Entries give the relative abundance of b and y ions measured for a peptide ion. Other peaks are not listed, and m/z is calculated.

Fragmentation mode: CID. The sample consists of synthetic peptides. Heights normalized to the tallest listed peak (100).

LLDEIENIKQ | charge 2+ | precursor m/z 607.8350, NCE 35
(227.175 21) b2
(275.171 63) y2
(342.202 15) b3
(388.255 36) y3
(437.237 2) y7 2+
(471.245 27) b4
(494.751 7) y8 2+
(502.298 36) y4
(534.800 4) b9 2+
(551.293 17) y9 2+
(584.329 43) b5
(631.341 59) y5
(713.372 19) b6
(744.425 33) y6
(827.415 25) b7
(873.468 22) y7
(940.499 100) b8
(988.495 100) y8
(1068.594 54) b9
(1101.579 5) y9

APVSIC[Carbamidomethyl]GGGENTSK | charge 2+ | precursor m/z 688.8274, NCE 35
(234.145 2) y2
(268.166 8) b3
(335.193 3) y3
(355.198 6) b4
(449.235 7) y4
(455.190 4) y9 2+
(468.282 9) b5
(511.732 3) y10 2+
(555.248 2) y11 2+
(578.278 3) y5
(604.782 4) y12 2+
(628.312 9) b6
(635.299 9) y6
(653.309 35) y13 2+
(692.321 7) y7
(742.355 2) b8
(749.342 49) y8
(909.373 100) y9
(928.419 5) b10
(1022.457 23) y10
(1042.462 3) b11
(1109.489 58) y11
(1143.510 3) b12
(1208.558 12) y12
(1230.542 2) b13

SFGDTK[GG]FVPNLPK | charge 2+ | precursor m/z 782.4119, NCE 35
(244.166 7) y2
(357.250 3) y3
(407.156 2) b4
(471.293 2) y4
(508.204 2) b5
(568.345 100) y5
(579.338 8) y9 2+
(604.291 1) b10 2+
(636.851 2) y10 2+
(660.833 1) b11 2+
(665.362 17) y11 2+
(667.414 16) y6
(738.896 2) y12 2+
(750.342 15) b6
(814.482 24) y7
(897.410 9) b7
(996.479 56) b8
(1056.620 8) y8
(1093.531 3) b9
(1157.668 4) y9
(1207.574 2) b10
(1320.658 17) b11
(1329.716 2) y11

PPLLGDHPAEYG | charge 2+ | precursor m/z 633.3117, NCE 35
(239.103 2) y2
(365.698 2) b7 2+
(368.145 1) y3
(414.224 2) b8 2+
(421.281 2) b4
(423.175 1) y8 2+
(449.743 56) b9 2+
(478.302 1) b5
(514.264 100) b10 2+
(536.235 19) y5
(584.785 10) y11 2+
(593.329 6) b6
(595.796 47) b11 2+
(673.294 2) y6
(730.388 35) b7
(788.321 1) y7
(827.441 2) b8
(845.342 4) y8
(898.478 9) b9
(958.427 3) y9
(1027.521 8) b10
(1071.510 2) y10
(1168.563 2) y11

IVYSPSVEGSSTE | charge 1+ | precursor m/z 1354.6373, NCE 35
(560.308 2) b5
(609.236 8) y6
(647.340 3) b6
(708.305 5) y7
(746.408 15) b7
(875.451 26) b8
(892.389 100) y9
(932.472 11) b9
(979.421 70) y10
(1019.504 26) b10
(1106.536 23) b11
(1142.485 51) y11
(1207.584 21) b12
(1241.553 1) y12